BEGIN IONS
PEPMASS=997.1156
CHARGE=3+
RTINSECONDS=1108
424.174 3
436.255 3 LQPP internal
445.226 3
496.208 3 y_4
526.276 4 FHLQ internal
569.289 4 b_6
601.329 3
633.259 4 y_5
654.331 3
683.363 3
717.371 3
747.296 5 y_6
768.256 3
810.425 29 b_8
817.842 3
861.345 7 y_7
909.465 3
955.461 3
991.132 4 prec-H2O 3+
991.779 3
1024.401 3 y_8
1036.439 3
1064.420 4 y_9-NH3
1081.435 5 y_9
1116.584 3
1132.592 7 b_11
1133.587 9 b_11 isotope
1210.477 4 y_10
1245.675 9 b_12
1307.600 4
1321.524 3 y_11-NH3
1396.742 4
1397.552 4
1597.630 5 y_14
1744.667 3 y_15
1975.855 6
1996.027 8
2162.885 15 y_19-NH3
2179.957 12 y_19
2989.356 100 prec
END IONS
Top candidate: GVGAFHLQPPQLFSDGQEGYNNHYQGE
Confidence: 90%
Modifications: none | Molecular formula: C133H185N37O43 | Theoretical neutral mass: 2988.3427 Da | Error: -5.9 ppm | Share of listed intensity explained: 79% | Bonds covered: 12 of 26 | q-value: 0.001 | Neutral mass: 2988.325 Da | Order not fixed by the main ion series: G1-H6, L7-Q8, P9-Q11, S14-Q17, Y24-E27

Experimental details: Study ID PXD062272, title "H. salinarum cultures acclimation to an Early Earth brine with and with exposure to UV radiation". Species sampled: Halobacterium salinarum NRC-1. Experimental condition: strain: NRC-1; material: cell envelope extract; extract: cell envelope proteins, tryptic digest. The peptides result from digestion with trypsin. Note that the instrument was maXis.